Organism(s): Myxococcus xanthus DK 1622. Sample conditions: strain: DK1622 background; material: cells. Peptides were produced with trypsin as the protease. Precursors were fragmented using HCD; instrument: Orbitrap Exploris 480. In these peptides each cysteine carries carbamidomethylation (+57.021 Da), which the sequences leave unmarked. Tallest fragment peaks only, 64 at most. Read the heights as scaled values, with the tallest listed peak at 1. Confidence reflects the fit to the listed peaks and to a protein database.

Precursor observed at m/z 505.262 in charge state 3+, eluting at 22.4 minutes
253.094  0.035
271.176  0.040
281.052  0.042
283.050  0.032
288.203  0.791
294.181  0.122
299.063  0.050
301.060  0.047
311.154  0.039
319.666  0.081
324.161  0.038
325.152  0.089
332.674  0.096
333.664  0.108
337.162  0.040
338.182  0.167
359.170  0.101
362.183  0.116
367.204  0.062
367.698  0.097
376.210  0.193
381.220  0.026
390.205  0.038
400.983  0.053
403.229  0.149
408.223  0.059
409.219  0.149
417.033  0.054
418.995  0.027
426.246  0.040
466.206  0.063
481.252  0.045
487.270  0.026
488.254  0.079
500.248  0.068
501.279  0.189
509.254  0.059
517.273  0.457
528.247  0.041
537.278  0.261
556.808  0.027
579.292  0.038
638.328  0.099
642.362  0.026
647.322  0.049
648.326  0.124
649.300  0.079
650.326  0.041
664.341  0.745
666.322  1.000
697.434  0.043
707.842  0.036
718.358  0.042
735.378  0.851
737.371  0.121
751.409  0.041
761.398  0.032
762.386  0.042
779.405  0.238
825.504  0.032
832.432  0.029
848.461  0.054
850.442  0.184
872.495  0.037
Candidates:
1. SLHAQEIAFNDIR (0.99)
Mods: none; Elemental formula: C66H104N20O21; Matched intensity: 74%; Bond coverage: 9 of 12; Observed mass: 1512.764 Da; Order not fixed by the main ion series: S1-H3, I12-R13
What each peak is:
253.094  0.035 "?"
271.176  0.040 "y2-NH3"
281.052  0.042 "?"
283.050  0.032 "?"
288.203  0.791 "y2"
294.181  0.122 "?"
299.063  0.050 "?"
301.060  0.047 "?"
311.154  0.039 "?"
319.666  0.081 "?"
324.161  0.038 "y5-NH3 2+"
325.152  0.089 "b6-NH3 2+"
332.674  0.096 "y5 2+"
333.664  0.108 "b6 2+"
337.162  0.040 "int HAQ"
338.182  0.167 "b3"
359.170  0.101 "?"
362.183  0.116 "?"
367.204  0.062 "?"
367.698  0.097 "?"
376.210  0.193 "?"
381.220  0.026 "?"
390.205  0.038 "b7 2+"
400.983  0.053 "?"
403.229  0.149 "y3"
408.223  0.059 "?"
409.219  0.149 "b4"
417.033  0.054 "?"
418.995  0.027 "?"
426.246  0.040 "?"
466.206  0.063 "int HAQE"
481.252  0.045 "?"
487.270  0.026 "?"
488.254  0.079 "?"
500.248  0.068 "y4-NH3"
501.279  0.189 "?"
509.254  0.059 "?"
517.273  0.457 "y4"
528.247  0.041 "?"
537.278  0.261 "b5"
556.808  0.027 "?"
579.292  0.038 "?"
638.328  0.099 "a6"
642.362  0.026 "?"
647.322  0.049 "?"
648.326  0.124 "y11-H2O 2+"
649.300  0.079 "b6-NH3"
650.326  0.041 "?"
664.341  0.745 "y5"
666.322  1.000 "b6"
697.434  0.043 "?"
707.842  0.036 "?"
718.358  0.042 "y6-NH3"
735.378  0.851 "y6"
737.371  0.121 "?"
751.409  0.041 "a7"
761.398  0.032 "b7-H2O"
762.386  0.042 "b7-NH3"
779.405  0.238 "b7"
825.504  0.032 "?"
832.432  0.029 "b8-H2O"
848.461  0.054 "y7"
850.442  0.184 "b8"
872.495  0.037 "?"